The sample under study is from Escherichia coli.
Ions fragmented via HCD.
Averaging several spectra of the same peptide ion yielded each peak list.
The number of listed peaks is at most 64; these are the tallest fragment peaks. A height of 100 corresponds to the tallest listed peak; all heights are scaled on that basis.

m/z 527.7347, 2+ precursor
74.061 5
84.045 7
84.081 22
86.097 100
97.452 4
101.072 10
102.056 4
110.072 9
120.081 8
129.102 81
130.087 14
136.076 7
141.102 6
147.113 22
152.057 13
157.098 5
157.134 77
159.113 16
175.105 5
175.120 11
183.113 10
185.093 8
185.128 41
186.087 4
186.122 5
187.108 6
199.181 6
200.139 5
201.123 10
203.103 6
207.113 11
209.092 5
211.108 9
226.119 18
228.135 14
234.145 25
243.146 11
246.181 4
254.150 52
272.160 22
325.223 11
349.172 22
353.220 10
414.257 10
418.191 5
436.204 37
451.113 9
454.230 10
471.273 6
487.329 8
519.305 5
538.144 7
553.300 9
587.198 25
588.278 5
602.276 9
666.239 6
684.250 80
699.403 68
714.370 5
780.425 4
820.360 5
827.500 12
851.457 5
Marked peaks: 175.120 is y1; 588.278 is y5; 820.360 is y7; 207.113 is a2; 74.061 is immonium T; 120.081 is immonium F
ID: SFTMSNPN(deam)R
Match probability: 0.45
Runners-up: SFTMSN(deam)PNR, probability 0.40
Species: Escherichia coli